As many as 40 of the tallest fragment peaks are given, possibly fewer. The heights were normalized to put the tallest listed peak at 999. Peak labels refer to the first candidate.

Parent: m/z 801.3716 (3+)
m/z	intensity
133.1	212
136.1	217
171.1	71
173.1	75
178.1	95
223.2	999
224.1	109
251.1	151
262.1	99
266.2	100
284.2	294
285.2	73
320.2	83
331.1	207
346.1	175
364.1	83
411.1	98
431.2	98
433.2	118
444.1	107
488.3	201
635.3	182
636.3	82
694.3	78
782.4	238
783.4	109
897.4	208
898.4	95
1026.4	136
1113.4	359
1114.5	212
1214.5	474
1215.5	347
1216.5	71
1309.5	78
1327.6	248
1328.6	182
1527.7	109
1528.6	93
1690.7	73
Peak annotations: y(2)+ +HK at 284.2, y(3)+ +F at 431.2, y(4)+ +G at 488.3, y(5)+ +F at 635.3, y(6)+ +F at 782.4, y(7)+ +D at 897.4, y(8)+ +E at 1026.4, y(9)+ +S at 1113.4, y(10)+ +T at 1214.5, y(11)+ +L at 1327.6, y(13)+ +SL at 1527.7, y(14)+ +Y at 1690.7, b(2)+ +SY at 251.1, b(3)+ +C(cam) at 411.1, y(2)-H2O+ at 266.2, y(11)-H2O+ at 1309.5, b(6)-H2O+ at 694.3, a(2)+ at 223.2, Imm-Y at 136.1, y(5)+ isotope at 636.3, y(6)+ isotope at 783.4, y(7)+ isotope at 898.4, y(9)+ isotope at 1114.5, y(10)+ isotope at 1215.5, y(11)+ isotope at 1328.6, y(13)+ isotope at 1528.6
Peptide call: SYC(cam)TSIYSLLTSEDFFGFHK
Assignment confidence: high
PTMs: carbamidomethylation on C3 | Molecular formula: C111H156N24O34S | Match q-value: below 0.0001 | Protein: DUF985 domain-containing protein (Tery_2832, Q110R8) | Precursor neutral mass: 2401.093 Da

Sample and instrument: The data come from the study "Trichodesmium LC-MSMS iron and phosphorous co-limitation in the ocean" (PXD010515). Material from Trichodesmium erythraeum IMS101 was analysed. The sample: strain: IMS101. Peptides were produced with trypsin as the protease. What were the spectra measured on? Orbitrap Fusion. Expect fragment mass errors of up to 0.5 m/z.